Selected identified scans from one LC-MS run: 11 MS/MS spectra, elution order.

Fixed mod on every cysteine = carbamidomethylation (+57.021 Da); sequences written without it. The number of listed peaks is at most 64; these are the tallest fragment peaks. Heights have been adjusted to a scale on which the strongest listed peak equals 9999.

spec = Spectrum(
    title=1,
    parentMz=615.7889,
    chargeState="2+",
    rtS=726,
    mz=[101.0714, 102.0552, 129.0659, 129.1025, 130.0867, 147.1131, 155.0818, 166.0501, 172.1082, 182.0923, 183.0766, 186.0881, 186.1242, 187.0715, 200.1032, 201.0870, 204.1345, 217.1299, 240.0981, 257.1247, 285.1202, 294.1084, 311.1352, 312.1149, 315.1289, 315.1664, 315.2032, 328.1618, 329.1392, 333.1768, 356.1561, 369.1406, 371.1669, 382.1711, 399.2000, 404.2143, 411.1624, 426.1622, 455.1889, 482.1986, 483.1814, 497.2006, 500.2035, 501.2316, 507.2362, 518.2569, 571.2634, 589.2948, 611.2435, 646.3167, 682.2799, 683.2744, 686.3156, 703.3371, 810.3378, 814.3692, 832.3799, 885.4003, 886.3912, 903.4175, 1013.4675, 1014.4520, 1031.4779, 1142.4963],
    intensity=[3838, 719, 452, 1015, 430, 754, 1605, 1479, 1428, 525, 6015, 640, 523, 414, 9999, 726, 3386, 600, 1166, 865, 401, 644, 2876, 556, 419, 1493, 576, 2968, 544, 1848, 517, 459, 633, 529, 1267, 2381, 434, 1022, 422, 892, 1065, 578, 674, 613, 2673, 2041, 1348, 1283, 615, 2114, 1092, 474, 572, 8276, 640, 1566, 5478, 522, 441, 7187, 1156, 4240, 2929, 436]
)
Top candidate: AQQAEGGANAEGK 99%
Modified residues: none | Monoisotopic mass: 1229.5636 Da | Matched intensity: 84% | Bonds covered: 11 of 12 | Protein: Chaperone protein DnaK (dnaK, A0AAP3YCW6) | Taxon: Bacillus amyloliquefaciens
Annotated peaks: y1 = 147.1131 | y2 = 204.1345 | y3 = 333.1768 | y4 = 404.2143 | y5 = 518.2569 | y6 = 589.2948 | y7 = 646.3167 | y8 = 703.3371 | y9 = 832.3799 | y10 = 903.4175 | y11 = 1031.4779 | b2 = 200.1032 | b3 = 328.1618 | b4 = 399.2000 | y1-H2O = 129.1025 | y1-NH3 = 130.0867 | y2-H2O = 186.1242 | y3-H2O = 315.1664 | y5-NH3 = 501.2316 | y8-NH3 = 686.3156 | y9-H2O = 814.3692 | y10-H2O = 885.4003 | y10-NH3 = 886.3912 | y11-H2O = 1013.4675 | y11-NH3 = 1014.4520 | y11-H2O²⁺ = 507.2362 | y12-H2O²⁺ = 571.2634 | b2-H2O = 182.0923 | b2-NH3 = 183.0766 | b3-NH3 = 311.1352 | b4-NH3 = 382.1711 | b9-NH3 = 810.3378 | a2 = 172.1082 | internal GA = 129.0659 | internal AN = 186.0881 | internal EG = 187.0715 | internal AE = 201.0870 | internal QQ = 257.1247 | internal NAE = 315.1289 | imm. Q = 101.0714 | imm. E = 102.0552

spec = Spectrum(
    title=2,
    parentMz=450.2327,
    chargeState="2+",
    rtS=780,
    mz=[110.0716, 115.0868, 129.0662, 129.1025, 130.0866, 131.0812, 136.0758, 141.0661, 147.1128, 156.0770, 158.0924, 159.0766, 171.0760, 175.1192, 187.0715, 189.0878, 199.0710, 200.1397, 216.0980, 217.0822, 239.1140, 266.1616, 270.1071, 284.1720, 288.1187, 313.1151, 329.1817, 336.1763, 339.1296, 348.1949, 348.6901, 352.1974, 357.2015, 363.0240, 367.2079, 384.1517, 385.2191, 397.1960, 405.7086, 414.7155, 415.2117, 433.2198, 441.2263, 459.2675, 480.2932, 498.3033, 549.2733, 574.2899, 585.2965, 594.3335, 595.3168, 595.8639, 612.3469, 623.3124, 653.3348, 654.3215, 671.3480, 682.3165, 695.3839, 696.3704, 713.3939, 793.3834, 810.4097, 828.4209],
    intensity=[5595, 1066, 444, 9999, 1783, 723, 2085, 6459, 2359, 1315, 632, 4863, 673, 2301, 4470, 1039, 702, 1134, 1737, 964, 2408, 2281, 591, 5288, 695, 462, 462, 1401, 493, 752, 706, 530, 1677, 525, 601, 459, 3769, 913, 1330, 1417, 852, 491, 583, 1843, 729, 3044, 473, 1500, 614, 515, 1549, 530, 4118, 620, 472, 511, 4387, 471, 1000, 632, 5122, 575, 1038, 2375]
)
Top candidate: ADTNLTHK 99%
Modified residues: none | Monoisotopic mass: 898.4508 Da | Matched intensity: 69% | Bonds covered: 7 of 7
Annotated peaks: y1 = 147.1128 | y2 = 284.1720 | y3 = 385.2191 | y4 = 498.3033 | y5 = 612.3469 | y6 = 713.3939 | y6²⁺ = 357.2015 | y7 = 828.4209 | y7²⁺ = 414.7155 | b2 = 187.0715 | b3 = 288.1187 | y1-H2O = 129.1025 | y1-NH3 = 130.0866 | y2-H2O = 266.1616 | y3-H2O = 367.2079 | y4-H2O = 480.2932 | y5-H2O = 594.3335 | y5-NH3 = 595.3168 | y6-H2O = 695.3839 | y6-NH3 = 696.3704 | y6-H2O²⁺ = 348.1949 | y6-NH3²⁺ = 348.6901 | y7-H2O = 810.4097 | y7-H2O²⁺ = 405.7086 | b3-H2O = 270.1071 | b4-H2O = 384.1517 | a2 = 159.0766 | parent-H2O²⁺ = 441.2263 | internal DT-CO = 189.0878 | internal DT-H2O = 199.0710 | internal TN = 216.0980 | internal DT = 217.0822 | internal TH = 239.1140 | internal TNL = 329.1817 | internal LTH = 352.1974 | imm. H = 110.0716

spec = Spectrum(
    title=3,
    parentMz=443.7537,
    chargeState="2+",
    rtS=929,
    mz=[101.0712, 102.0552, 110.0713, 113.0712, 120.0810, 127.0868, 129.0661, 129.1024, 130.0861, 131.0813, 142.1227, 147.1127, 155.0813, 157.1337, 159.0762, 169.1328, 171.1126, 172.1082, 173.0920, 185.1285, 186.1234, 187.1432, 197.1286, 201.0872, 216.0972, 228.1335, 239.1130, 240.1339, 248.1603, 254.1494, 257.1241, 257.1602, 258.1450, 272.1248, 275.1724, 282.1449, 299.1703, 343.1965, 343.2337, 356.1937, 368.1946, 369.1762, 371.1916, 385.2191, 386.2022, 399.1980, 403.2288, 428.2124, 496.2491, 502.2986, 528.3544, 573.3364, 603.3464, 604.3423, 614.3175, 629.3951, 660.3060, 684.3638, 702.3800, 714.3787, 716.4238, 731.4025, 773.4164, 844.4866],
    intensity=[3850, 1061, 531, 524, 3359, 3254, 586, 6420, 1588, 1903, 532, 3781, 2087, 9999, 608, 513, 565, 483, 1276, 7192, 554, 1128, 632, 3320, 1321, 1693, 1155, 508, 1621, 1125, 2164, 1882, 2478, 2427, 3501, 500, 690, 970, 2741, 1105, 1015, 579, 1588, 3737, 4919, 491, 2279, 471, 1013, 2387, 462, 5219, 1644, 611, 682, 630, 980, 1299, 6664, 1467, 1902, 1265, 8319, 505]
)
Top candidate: IAEAVQQK 99%
Modified residues: none | Monoisotopic mass: 885.4920 Da | Matched intensity: 70% | Bonds covered: 7 of 7
Annotated peaks: y1 = 147.1127 | y2 = 275.1724 | y3 = 403.2288 | y4 = 502.2986 | y5 = 573.3364 | y6 = 702.3800 | y7 = 773.4164 | b2 = 185.1285 | y1-H2O = 129.1024 | y1-NH3 = 130.0861 | y2-H2O = 257.1602 | y2-NH3 = 258.1450 | y3-H2O = 385.2191 | y3-NH3 = 386.2022 | y6-H2O = 684.3638 | a2 = 157.1337 | internal AV = 171.1126 | internal AE-CO = 173.0920 | internal AE = 201.0872 | internal VQ = 228.1335 | internal QQ = 257.1241 | internal AEA = 272.1248 | internal AVQ = 299.1703 | internal VQQ = 356.1937 | internal AEAV = 371.1916 | internal EAVQ = 428.2124 | imm. Q = 101.0712 | imm. E = 102.0552

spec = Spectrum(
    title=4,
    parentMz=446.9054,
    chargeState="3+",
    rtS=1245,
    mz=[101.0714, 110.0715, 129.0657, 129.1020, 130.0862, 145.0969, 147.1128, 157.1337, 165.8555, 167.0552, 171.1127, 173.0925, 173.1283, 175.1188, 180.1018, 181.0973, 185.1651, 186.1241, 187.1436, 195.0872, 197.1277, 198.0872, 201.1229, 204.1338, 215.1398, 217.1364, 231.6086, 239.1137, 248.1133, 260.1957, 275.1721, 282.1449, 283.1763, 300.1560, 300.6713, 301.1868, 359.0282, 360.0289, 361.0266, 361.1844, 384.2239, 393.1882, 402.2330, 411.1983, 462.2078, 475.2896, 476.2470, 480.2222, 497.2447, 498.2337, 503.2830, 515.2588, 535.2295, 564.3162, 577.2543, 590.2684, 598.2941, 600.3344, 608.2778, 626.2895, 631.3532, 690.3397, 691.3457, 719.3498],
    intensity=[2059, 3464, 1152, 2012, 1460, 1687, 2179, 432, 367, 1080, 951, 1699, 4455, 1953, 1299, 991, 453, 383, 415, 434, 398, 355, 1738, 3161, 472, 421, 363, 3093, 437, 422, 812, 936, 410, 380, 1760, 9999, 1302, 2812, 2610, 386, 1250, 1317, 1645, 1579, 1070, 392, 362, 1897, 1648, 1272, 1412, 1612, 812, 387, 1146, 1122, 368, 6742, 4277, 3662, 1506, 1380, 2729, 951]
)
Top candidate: HTATSQIPTTPGK 99%
Modified residues: none | Monoisotopic mass: 1337.6939 Da | Matched intensity: 59% | Bonds covered: 10 of 12
Annotated peaks: y1 = 147.1128 | y2 = 204.1338 | y3 = 301.1868 | y4 = 402.2330 | y5 = 503.2830 | y6 = 600.3344 | y6²⁺ = 300.6713 | b2 = 239.1137 | b4 = 411.1983 | b5 = 498.2337 | b6 = 626.2895 | y1-H2O = 129.1020 | y1-NH3 = 130.0862 | y2-H2O = 186.1241 | y3-H2O = 283.1763 | y4-H2O = 384.2239 | b4-H2O = 393.1882 | b5-H2O = 480.2222 | b6-H2O = 608.2778 | b7-H2O²⁺ = 361.1844 | a6 = 598.2941 | internal TA-CO = 145.0969 | internal TA = 173.0925 | internal PTT-H2O = 282.1449 | internal PTT = 300.1560 | imm. Q = 101.0714 | imm. H = 110.0715

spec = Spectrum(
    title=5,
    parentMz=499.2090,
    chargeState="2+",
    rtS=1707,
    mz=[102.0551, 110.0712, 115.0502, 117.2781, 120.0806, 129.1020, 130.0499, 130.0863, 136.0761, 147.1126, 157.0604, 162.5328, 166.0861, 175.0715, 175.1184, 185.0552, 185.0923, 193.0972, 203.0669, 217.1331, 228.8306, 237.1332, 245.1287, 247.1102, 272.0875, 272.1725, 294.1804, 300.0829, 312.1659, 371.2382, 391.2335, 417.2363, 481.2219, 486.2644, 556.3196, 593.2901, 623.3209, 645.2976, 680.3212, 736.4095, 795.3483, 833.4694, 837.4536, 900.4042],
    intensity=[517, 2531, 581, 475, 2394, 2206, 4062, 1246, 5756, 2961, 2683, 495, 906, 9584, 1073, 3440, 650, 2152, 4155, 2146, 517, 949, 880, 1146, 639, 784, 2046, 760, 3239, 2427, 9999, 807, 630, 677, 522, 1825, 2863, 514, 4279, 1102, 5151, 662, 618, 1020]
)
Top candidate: DSDSSDPFK 99%
Modified residues: none | Monoisotopic mass: 996.4036 Da | Matched intensity: 56% | Bonds covered: 6 of 8
Annotated peaks: y1 = 147.1126 | y2 = 294.1804 | y3 = 391.2335 | y5 = 593.2901 | y6 = 680.3212 | y7 = 795.3483 | b2 = 203.0669 | y1-H2O = 129.1020 | y1-NH3 = 130.0863 | b2-H2O = 185.0552 | b3-H2O = 300.0829 | a2 = 175.0715 | internal PF-CO = 217.1331 | internal PF = 245.1287 | imm. F = 120.0806

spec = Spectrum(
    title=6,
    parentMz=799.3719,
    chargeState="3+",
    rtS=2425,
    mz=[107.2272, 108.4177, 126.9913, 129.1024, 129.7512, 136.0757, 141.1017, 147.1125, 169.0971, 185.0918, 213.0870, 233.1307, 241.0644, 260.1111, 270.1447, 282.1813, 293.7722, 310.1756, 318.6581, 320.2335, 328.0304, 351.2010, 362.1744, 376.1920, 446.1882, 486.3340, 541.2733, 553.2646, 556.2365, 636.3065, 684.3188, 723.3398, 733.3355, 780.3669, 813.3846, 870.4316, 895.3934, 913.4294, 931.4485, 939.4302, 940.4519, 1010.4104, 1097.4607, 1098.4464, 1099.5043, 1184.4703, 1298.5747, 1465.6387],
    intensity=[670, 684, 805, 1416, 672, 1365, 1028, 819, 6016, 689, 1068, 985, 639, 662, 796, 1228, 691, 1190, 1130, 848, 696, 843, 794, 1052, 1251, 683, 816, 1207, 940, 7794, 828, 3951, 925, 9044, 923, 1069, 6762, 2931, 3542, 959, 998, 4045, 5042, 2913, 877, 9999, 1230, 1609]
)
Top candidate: QTKPDPYTPALSSDDGSPYSNR 90%
Modified residues: none | Monoisotopic mass: 2395.0928 Da | Matched intensity: 76% | Bonds covered: 9 of 21
Annotated peaks: y3 = 376.1920 | y5 = 636.3065 | y5²⁺ = 318.6581 | y6 = 723.3398 | y6²⁺ = 362.1744 | y7 = 780.3669 | y8 = 895.3934 | y9 = 1010.4104 | y10 = 1097.4607 | y11 = 1184.4703 | y14 = 1465.6387 | y14²⁺ = 733.3355 | b8 = 931.4485 | b2-NH3 = 213.0870 | b5-NH3 = 553.2646 | b7-NH3 = 813.3846 | b8-H2O = 913.4294 | b10-H2O²⁺ = 541.2733 | internal PA-CO = 141.1017 | internal PA = 169.0971 | internal SP = 185.0918 | internal TPA = 270.1447 | internal PAL = 282.1813 | imm. Y = 136.0757

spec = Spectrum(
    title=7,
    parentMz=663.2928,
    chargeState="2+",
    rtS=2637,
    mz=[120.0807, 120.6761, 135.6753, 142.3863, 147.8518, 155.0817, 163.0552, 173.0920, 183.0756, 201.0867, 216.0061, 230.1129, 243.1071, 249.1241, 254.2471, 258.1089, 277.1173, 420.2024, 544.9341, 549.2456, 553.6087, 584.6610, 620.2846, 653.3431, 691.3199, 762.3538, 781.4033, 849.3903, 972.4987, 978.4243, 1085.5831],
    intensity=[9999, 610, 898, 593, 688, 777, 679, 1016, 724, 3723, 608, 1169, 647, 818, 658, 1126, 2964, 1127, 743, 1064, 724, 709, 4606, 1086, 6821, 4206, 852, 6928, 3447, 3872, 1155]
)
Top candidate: EAFESAAAEMGGR 99%
Modified residues: none | Monoisotopic mass: 1324.5718 Da | Matched intensity: 75% | Bonds covered: 8 of 12
Annotated peaks: y4 = 420.2024 | y5 = 549.2456 | y6 = 620.2846 | y7 = 691.3199 | y8 = 762.3538 | y9 = 849.3903 | y10 = 978.4243 | b2 = 201.0867 | b2-H2O = 183.0756 | a2 = 173.0920 | internal SAA = 230.1129 | internal FE-CO = 249.1241 | internal FE = 277.1173 | imm. F = 120.0807

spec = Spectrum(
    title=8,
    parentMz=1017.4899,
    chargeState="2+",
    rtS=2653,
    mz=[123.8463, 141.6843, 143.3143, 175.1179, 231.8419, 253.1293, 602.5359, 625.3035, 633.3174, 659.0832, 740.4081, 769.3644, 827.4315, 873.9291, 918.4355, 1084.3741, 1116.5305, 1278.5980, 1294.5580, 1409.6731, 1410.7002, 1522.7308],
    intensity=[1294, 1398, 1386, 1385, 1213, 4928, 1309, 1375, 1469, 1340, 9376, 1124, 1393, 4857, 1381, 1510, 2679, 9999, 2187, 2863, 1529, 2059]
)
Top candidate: TADSHLGHVFNDGPGPSGLR 90%
Modified residues: none | Monoisotopic mass: 2032.9715 Da | Matched intensity: 45% | Bonds covered: 5 of 19 | Protein: Peptide methionine sulfoxide reductase MsrB (msrB, A0AAP7TAX7) | Taxon: Bacillus amyloliquefaciens
Annotated peaks: y1 = 175.1179 | y8 = 740.4081 | y11 = 1116.5305 | y14 = 1409.6731 | y17²⁺ = 873.9291 | b6 = 625.3035 | b9 = 918.4355 | b12 = 1294.5580

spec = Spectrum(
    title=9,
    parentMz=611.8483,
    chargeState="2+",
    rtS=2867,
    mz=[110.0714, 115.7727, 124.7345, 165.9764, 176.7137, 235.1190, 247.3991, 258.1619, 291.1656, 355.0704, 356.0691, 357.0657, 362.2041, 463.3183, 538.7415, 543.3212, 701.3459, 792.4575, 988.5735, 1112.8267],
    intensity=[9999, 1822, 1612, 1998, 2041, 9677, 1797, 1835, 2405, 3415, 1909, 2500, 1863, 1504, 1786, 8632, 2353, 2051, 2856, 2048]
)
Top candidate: HPPVFLAVASGK 90%
Modified residues: none | Monoisotopic mass: 1221.6870 Da | Matched intensity: 58% | Bonds covered: 5 of 11 | Protein: Iron-sulfur cluster carrier protein (PV946_20360, A0AAP4DK69) | Taxon: Bacillus amyloliquefaciens
Annotated peaks: y3 = 291.1656 | y4 = 362.2041 | y8 = 792.4575 | y10 = 988.5735 | y11²⁺ = 543.3212 | b2 = 235.1190 | imm. H = 110.0714

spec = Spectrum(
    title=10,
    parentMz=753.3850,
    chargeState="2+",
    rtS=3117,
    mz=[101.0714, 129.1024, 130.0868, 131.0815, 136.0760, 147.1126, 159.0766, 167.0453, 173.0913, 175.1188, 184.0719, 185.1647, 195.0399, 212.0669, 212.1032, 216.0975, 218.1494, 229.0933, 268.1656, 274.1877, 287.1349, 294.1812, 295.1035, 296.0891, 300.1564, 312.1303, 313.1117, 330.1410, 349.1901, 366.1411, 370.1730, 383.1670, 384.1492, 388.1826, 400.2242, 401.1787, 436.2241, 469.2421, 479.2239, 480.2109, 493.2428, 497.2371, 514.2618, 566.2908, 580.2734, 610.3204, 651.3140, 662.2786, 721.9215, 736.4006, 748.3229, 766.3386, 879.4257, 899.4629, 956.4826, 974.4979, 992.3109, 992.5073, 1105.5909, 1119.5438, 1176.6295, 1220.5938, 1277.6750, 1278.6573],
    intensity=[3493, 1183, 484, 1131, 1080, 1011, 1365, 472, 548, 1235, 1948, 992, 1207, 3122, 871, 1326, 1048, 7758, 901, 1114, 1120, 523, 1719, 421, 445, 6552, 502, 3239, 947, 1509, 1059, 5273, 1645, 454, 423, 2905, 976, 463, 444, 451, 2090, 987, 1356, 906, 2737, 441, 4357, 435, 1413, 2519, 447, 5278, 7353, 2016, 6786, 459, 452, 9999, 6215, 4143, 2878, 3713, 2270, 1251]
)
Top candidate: NNTAILLDASGSMAK 99%
Modified residues: none | Monoisotopic mass: 1504.7555 Da | Matched intensity: 64% | Bonds covered: 13 of 14
Annotated peaks: y1 = 147.1126 | y2 = 218.1494 | y3 = 349.1901 | y4 = 436.2241 | y5 = 493.2428 | y6 = 580.2734 | y7 = 651.3140 | y8 = 766.3386 | y9 = 879.4257 | y10 = 992.5073 | y11 = 1105.5909 | y12 = 1176.6295 | y13 = 1277.6750 | b2 = 229.0933 | b3 = 330.1410 | b4 = 401.1787 | b5 = 514.2618 | y1-H2O = 129.1024 | y1-NH3 = 130.0868 | y8-H2O = 748.3229 | y10-H2O = 974.4979 | b2-NH3 = 212.0669 | b3-H2O = 312.1303 | b3-NH3 = 313.1117 | b4-H2O = 383.1670 | b4-NH3 = 384.1492 | b5-NH3 = 497.2371 | b6-NH3 = 610.3204 | internal TA = 173.0913 | internal NT = 216.0975 | internal LDA = 300.1564
Probably mixed in: SAQTYGYGLYEVR, charge 2, m/z 753.87; its peaks: b2 = 159.0766 | y1 = 175.1188 | y2 = 274.1877 | b3 = 287.1349 | b4 = 388.1826 | y4 = 566.2908 | y6 = 736.4006 | y7 = 899.4629 | y8 = 956.4826 | y9 = 1119.5438 | y10 = 1220.5938

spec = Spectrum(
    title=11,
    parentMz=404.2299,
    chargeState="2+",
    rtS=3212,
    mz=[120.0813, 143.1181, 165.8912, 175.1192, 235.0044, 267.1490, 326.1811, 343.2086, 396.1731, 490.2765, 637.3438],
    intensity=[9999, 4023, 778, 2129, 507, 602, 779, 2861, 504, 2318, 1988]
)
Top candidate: GLFFPAR 99%
Modified residues: none | Monoisotopic mass: 806.4439 Da | Matched intensity: 91% | Bonds covered: 4 of 6
Annotated peaks: y1 = 175.1192 | y3 = 343.2086 | y4 = 490.2765 | y5 = 637.3438 | y3-NH3 = 326.1811 | a2 = 143.1181 | imm. F = 120.0813

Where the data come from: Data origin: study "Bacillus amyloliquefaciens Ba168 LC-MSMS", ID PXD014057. The sample is from Bacillus amyloliquefaciens. Shotgun proteomic profiling of the secreted proteins of the biocontrol strain Bacillus amyloliquefaciens Ba168 to identify antimicrobial proteins active against apple blue mold (Penicillium expansum). A single culture supernatant protein sample was analysed; no comparative groups. The digestion used trypsin. Acquired on Q Exactive.